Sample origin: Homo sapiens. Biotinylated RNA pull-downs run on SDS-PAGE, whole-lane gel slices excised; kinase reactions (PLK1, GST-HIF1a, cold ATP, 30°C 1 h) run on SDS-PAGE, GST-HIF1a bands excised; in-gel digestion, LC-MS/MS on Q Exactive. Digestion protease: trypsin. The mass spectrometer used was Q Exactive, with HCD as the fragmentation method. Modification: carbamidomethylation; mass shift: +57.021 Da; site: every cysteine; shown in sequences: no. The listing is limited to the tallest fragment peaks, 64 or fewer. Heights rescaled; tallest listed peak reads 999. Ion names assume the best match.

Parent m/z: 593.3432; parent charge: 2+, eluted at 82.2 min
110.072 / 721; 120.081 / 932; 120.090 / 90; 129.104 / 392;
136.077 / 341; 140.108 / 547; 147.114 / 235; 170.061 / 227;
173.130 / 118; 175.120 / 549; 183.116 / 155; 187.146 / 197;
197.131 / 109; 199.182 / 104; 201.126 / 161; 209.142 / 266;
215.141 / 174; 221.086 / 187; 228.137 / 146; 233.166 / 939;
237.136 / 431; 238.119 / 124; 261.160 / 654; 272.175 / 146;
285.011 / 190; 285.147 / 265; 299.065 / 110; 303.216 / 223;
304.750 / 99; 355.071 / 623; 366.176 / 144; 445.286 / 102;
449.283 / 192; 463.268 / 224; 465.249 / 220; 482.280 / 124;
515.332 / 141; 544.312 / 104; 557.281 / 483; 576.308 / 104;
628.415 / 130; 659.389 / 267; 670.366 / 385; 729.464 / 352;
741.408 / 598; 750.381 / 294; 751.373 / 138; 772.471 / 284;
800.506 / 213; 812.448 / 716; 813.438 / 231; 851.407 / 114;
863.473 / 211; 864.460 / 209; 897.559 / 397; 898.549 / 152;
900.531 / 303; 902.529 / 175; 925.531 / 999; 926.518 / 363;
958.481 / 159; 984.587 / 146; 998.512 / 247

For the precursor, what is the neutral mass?
1184.672 Da, the result of (m/z minus 1.00728) times 2.

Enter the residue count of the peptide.
The peptide has 11 residues.

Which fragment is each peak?
mz,ion
175.120,y1 +R
557.281,y5
670.366,y6 +L
741.408,y7 +A
812.448,y8 +A
925.531,y9 +L
463.268,y9^2+
261.160,b2 +FI
445.286,b4 +LA
233.166,a2
110.072,imm(H)
120.081,imm(F)

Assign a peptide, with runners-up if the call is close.
FILAALSASHR (confidence 99%)

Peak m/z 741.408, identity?
m/z 741.408, ion y7, the last 7 residues (ALSASHR), charge 1+.